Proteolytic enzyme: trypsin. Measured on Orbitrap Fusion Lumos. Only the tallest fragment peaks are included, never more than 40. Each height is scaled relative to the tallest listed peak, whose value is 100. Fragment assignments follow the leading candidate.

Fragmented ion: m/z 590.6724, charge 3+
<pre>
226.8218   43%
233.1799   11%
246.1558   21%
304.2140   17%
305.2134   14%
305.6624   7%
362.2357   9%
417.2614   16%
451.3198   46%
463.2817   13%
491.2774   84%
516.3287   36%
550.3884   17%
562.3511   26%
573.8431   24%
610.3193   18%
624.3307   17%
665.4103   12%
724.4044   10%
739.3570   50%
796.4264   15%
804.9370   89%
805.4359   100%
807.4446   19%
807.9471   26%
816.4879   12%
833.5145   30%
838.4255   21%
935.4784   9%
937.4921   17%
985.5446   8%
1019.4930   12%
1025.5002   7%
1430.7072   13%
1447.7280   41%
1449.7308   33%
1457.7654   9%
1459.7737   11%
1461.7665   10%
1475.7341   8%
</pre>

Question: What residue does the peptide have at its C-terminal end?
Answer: Arginine [R].

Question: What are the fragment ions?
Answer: y2++ at 304.2140, whole tag at 305.2134, b1 at 362.2357, y4++ at 417.2614, y6++ at 516.3287, y7++ at 573.8431, b3 at 624.3307, b4 at 739.3570, y4-NH3 at 816.4879, y4 at 833.5145, b5 at 838.4255, b6 at 937.4921

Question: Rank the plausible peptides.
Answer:
1. (+304.21)-GFDDVVPEK(+304.21)R (very high, 99%)

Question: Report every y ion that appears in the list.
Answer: y2, y4, y6 and y7.

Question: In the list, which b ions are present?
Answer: b1, b3, b4, b5 and b6.

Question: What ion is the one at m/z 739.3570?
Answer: At m/z 739.3570 the ion is b4, which denotes the first 4 residues (GFDD), charge 1+.